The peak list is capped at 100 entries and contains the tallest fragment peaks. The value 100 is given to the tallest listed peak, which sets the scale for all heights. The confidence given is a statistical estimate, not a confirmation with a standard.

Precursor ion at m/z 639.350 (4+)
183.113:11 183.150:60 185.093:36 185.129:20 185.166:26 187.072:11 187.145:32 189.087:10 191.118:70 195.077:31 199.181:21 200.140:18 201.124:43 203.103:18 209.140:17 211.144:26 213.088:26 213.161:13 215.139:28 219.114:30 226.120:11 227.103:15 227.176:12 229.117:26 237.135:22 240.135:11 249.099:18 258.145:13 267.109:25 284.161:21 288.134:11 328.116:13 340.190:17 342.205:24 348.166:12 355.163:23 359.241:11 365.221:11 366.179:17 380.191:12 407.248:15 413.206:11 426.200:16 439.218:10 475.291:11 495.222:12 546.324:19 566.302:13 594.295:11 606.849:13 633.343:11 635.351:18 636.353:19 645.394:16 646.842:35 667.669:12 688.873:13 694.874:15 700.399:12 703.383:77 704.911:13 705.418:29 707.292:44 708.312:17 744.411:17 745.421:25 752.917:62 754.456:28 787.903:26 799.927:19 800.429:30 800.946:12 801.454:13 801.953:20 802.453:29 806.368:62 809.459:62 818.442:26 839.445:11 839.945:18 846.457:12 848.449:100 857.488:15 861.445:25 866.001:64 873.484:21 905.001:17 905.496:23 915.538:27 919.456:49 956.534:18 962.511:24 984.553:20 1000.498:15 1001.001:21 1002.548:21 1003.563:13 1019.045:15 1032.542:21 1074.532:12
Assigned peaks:
| m/z | ion |
|---|---|
| 183.113 | y3²⁺ |
| 200.140 | y2-H2O |
| 201.124 | y2-NH3 |
| 203.103 | a2 |
| 213.088 | b2-H2O |
| 328.116 | b3-H2O |
| 348.166 | int EHV-H2O |
| 365.221 | y3 |
| 366.179 | int EHV |
| 380.191 | int LEH |
| 495.222 | int DLEH |
| 566.302 | b10-H2O²⁺ |
| 636.353 | y5 |
| 646.842 | y11²⁺ |
| 688.873 | b12²⁺ |
| 694.874 | y12-NH3²⁺ |
| 703.383 | y12²⁺ |
| 752.917 | y13²⁺ |
| 800.946 | y14-NH3²⁺ |
| 801.454 | y14-NH3²⁺ 13C |
| 801.953 | y14-NH3²⁺ 13C2 |
| 802.453 | y14-NH3²⁺ 13C3 |
| 806.368 | b7-H2O |
| 809.459 | y14²⁺ |
| 857.488 | y15-NH3²⁺ |
| 866.001 | y15²⁺ |
| 915.538 | y16²⁺ |
| 919.456 | b8-H2O |
| 1032.542 | b9-H2O |
Interpretation: ETDLEHVILVLNTIRGDRDFAK
ID confidence: highly likely, 90%
Modified residues: none
Formula: C112H184N32O36
Calculated mass: 2553.3551 Da
Matched intensity: 34%
Bond coverage: 9 of 21
From protein: precorrin-2 dehydrogenase (NITMOv2_1745, A0A0K2GB39)
Protein's organism: Nitrospira moscoviensis
Neutral mass: 2553.371 Da
Residues whose order the peaks leave open: E1-H6, T13-D17, R18-D19, F20-K22

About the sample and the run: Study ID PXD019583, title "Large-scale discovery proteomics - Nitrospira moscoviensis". Species of origin: Nitrospira moscoviensis. Conditions of this sample: strain: M-1; genome: NZ_CP011801.1; material: cells; medium: NOB mineral salts medium with nitrite; setting: membrane bioreactor, steady state; extract: membrane protein fraction (DDM solubilised). Proteins were subjected to digestion with trypsin. Spectrometer: Q Exactive.